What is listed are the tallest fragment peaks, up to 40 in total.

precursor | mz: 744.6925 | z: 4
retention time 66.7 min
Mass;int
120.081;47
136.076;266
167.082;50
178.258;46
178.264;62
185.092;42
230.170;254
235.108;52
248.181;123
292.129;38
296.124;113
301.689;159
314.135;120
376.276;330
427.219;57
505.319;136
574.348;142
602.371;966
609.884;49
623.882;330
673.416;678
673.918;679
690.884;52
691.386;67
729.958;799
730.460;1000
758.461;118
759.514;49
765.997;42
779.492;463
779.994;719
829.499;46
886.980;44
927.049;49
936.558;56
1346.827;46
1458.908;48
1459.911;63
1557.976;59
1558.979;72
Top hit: (tmt)-TAK(tmt)PQYVVLVPSELYAGVPEK(tmt)
Probability: 0.99
Close rivals: none in contention
Calculated mass: 2974.7352 Da
Intensity explained: 93%
Bond coverage: 11 of 20
From protein: PZP, alpha-2-macroglobulin like (LOC100761806, A0A8C2MXY6)
Position in protein: 25-45
Precursor neutral mass: 2974.741 Da
Residues whose order the peaks leave open: T1-K3, P4-Y6, P11-Y15, G17-V18
Fragment annotation: 376.276 is y1; 505.319 is y2; 602.371 is y3; 301.689 is y3^2; 758.461 is y5; 829.499 is y6; 759.514 is b3; 574.348 is b6^2; 623.882 is b7^2; 673.416 is b8^2; 1458.908 is b9; 729.958 is b9^2; 1557.976 is b10; 779.492 is b10^2; 927.049 is b13-H2O^2; 167.082 is PS-H2O internal; 185.092 is PS internal; 235.108 is YA internal; 292.129 is QY internal; 296.124 is PSE-H2O internal; 314.135 is PSE internal; 427.219 is PSEL internal; 136.076 is imm. Y; 230.170 is intact tag; 673.918 is b8^2 M+1; 730.460 is b9^2 M+1; 779.994 is b10^2 M+1; 1459.911 is b9 M+1; 1558.979 is b10 M+1

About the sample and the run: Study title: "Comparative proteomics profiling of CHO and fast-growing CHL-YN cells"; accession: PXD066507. Sample organism: Cricetulus griseus. Recorded for this sample: tmt channels: CHO-K1-IgG cells, CHL-YN-IgG cells, lung tissue (triplicates); fraction: 12. enzyme=trypsin. The instrument was Orbitrap Fusion Lumos, and the fragmentation method was HCD.